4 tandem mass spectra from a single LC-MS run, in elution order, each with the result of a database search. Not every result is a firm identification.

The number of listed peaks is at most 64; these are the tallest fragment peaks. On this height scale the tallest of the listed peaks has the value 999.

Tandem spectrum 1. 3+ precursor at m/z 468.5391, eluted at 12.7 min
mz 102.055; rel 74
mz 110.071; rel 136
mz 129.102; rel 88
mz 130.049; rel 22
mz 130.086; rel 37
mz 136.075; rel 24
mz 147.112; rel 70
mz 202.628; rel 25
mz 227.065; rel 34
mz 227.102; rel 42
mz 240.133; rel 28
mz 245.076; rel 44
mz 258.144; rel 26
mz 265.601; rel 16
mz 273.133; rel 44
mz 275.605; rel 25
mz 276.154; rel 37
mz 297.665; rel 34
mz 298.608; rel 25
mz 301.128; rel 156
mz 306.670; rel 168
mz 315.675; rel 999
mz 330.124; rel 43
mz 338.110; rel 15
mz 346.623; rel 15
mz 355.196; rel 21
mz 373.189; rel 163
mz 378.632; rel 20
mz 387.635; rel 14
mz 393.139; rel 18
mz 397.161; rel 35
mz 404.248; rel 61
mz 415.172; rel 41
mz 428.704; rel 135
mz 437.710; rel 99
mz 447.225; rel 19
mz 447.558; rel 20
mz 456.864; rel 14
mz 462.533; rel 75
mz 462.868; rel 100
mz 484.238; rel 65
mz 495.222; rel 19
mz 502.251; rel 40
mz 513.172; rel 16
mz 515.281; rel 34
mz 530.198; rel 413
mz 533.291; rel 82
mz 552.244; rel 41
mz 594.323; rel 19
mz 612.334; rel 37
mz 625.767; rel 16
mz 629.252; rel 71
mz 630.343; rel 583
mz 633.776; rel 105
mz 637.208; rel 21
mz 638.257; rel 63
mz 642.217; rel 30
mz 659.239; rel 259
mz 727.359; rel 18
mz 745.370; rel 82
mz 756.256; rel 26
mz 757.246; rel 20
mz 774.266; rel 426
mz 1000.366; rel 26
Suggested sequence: HYNDEDPEKEK - 0.99
Molecular formula: C59H86N16O24
Share of listed intensity explained: 93%
Residues the ladder does not order: none
Labelled peaks: E immonium 102.055; H immonium 110.071; y1-H2O 129.102; y1-NH3 130.086; Y immonium 136.075; y1 147.112; y3 2+ 202.628; internal DE-H2O 227.065; internal PE 227.102; internal DE 245.076; y2-H2O 258.144; b4 2+ 265.601; a2 273.133; y2 276.154; b2 301.128; y5-H2O 2+ 306.670; y5 2+ 315.675; b5 2+ 330.124; internal PEK 355.196; y6 2+ 373.189; b6-H2O 2+ 378.632; b6 2+ 387.635; internal YND 393.139; b3-H2O 397.161; y3 404.248; b3 415.172; y7-H2O 2+ 428.704; y7 2+ 437.710; p-H2O 3+ 462.533; p-NH3 3+ 462.868; internal PEKE 484.238; y8 2+ 495.222; b4-NH3 513.172; y4-H2O 515.281; b4 530.198; y4 533.291; y9 2+ 552.244; y5-H2O 612.334; b10 2+ 629.252; y5 630.343; y10 2+ 633.776; b5-NH3 642.217; b5 659.239; y6-H2O 727.359; y6 745.370; b6-H2O 756.256; b6-NH3 757.246; b6 774.266; b8 1000.366

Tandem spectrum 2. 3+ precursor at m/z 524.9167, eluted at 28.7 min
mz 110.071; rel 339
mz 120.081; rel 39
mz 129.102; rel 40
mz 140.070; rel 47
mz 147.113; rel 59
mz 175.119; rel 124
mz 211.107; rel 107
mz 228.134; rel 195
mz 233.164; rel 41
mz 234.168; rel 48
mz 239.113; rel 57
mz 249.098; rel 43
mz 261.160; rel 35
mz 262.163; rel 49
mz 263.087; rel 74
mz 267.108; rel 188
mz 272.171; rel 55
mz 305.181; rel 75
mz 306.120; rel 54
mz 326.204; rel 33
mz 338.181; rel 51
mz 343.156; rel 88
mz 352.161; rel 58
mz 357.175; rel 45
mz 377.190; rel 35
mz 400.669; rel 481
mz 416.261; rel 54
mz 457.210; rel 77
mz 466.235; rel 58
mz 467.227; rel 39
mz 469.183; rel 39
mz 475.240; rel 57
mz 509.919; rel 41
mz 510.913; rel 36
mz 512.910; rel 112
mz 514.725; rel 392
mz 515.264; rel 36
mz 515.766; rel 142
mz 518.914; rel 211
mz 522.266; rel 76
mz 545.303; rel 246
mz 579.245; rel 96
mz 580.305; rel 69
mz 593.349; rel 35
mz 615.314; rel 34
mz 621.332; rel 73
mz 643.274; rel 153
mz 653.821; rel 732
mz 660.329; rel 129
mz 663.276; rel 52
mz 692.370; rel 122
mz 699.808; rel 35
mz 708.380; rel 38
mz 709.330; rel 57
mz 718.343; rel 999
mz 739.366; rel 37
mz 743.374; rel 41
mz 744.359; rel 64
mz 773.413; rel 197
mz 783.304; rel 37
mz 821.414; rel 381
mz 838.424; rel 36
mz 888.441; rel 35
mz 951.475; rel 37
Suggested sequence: HEFRDDLDEQIR - 0.99
Molecular formula: C66H101N21O24
Share of listed intensity explained: 62%
Residues the ladder does not order: F3-D5
Labelled peaks: H immonium 110.071; F immonium 120.081; y1 175.119; a2 239.113; b2-H2O 249.098; b2 267.108; b5 2+ 343.156; b6 2+ 400.669; y3 416.261; b7 2+ 457.210; b8 2+ 514.725; p-H2O 3+ 518.914; y4 545.303; b9 2+ 579.245; b10 2+ 643.274; y10 2+ 653.821; y5 660.329; y11 2+ 718.343; y6 773.413; b6-NH3 783.304; y7 888.441

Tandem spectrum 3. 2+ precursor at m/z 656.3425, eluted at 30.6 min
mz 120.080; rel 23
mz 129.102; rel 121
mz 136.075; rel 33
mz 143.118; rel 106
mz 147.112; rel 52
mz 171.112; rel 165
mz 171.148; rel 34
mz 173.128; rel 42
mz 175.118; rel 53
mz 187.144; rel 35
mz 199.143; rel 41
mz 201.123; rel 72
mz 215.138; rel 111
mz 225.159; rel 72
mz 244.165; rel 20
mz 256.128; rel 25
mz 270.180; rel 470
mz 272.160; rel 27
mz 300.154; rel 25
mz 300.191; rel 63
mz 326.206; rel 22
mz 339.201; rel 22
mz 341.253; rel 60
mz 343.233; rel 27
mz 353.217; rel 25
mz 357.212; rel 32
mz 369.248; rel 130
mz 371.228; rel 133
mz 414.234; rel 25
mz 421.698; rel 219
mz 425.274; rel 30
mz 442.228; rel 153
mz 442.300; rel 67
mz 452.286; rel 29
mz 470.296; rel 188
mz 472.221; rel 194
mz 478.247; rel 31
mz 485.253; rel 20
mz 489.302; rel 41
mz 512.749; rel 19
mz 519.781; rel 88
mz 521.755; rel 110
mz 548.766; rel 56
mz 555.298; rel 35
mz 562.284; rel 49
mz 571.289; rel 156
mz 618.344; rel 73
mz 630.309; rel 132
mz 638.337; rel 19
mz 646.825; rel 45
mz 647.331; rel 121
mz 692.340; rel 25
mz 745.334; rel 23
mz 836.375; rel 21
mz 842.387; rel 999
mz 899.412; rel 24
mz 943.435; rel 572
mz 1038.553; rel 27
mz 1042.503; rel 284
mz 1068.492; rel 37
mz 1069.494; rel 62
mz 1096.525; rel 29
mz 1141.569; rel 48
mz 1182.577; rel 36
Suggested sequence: GIVVTPDGNFHR - 0.99
Molecular formula: C58H90N18O17
Share of listed intensity explained: 73%
Residues the ladder does not order: G1-I2, G8-H11
Labelled peaks: F immonium 120.080; a2 143.118; b2 171.112; internal VV-CO 171.148; internal VT-CO 173.128; y1 175.118; internal VV 199.143; internal VT 201.123; b3 270.180; internal VVT 300.191; a4 341.253; b4 369.248; y7 2+ 421.698; a5 442.300; b5-H2O 452.286; b5 470.296; y8 2+ 472.221; y9-H2O 2+ 512.749; y9 2+ 521.755; y10-H2O 2+ 562.284; y10 2+ 571.289; y5 630.309; p-H2O 2+ 647.331; y6 745.334; y7 842.387; y8 943.435; y9 1042.503; y10 1141.569

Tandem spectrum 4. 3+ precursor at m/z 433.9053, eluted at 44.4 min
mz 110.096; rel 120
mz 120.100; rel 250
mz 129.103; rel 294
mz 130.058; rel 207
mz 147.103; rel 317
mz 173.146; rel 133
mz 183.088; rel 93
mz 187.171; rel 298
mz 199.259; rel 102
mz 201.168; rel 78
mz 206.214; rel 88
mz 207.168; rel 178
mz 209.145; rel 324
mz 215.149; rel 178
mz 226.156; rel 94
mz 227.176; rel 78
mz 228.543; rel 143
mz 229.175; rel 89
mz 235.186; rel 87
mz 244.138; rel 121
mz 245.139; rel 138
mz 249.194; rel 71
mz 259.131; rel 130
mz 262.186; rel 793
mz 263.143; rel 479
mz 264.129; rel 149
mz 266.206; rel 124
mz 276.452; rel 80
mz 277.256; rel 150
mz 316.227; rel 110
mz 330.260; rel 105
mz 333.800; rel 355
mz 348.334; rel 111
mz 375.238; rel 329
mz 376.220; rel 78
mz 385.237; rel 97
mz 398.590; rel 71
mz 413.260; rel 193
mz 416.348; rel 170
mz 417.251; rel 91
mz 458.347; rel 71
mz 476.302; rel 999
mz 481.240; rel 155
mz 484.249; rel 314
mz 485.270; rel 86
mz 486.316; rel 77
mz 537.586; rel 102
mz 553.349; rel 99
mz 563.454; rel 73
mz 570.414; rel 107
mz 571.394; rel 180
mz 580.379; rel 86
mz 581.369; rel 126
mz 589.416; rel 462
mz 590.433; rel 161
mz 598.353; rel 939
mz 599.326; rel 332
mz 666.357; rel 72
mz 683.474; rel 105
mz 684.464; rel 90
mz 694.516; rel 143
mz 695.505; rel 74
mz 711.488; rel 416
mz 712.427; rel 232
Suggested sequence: AHGFANLLTLDK - 0.60
Labelled peaks: y1-H2O 129.103

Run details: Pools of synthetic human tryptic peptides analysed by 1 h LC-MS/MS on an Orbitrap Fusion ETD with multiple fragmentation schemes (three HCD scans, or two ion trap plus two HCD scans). The sample: run type: standard. The method of fragmentation was HCD. Origin: chemical peptide synthesis.